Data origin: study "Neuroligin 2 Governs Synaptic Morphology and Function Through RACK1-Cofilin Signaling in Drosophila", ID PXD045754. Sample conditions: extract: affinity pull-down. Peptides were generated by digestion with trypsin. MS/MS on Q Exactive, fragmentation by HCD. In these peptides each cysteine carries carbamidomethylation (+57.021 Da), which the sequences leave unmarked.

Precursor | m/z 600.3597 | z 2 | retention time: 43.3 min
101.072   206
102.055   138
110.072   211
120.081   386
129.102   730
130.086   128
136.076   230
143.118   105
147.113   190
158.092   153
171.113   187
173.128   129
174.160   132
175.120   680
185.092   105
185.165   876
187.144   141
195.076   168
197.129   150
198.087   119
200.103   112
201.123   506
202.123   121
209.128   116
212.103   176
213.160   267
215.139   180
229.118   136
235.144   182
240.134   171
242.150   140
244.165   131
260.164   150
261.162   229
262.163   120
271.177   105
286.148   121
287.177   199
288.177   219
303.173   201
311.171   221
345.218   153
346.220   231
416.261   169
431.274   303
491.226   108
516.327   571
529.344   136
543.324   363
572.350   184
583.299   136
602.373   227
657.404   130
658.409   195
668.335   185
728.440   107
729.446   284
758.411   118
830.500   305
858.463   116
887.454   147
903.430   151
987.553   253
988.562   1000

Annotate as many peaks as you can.
* 185.17 = a2
* 175.12 = y1
* 543.32 = b6
* 213.16 = b2
* 987.55 = y9
* 101.07 = imm(Q)
* 303.17 = y2
* 416.26 = y3
* 158.09 = y1-NH3
* 529.34 = y4
* 657.40 = y5
* 286.15 = y2-NH3
* 728.44 = y6

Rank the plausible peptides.
VLGTTAQILQR
Conf.: 99%

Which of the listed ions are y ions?
y1, y2, y3, y4, y5, y6 and y9.

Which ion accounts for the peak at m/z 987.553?
The signal at m/z 987.553 is annotated y9: the last 9 residues (GTTAQILQR), charge 1+.

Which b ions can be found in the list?
b2 and b6.

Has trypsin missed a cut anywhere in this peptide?
The peptide contains none.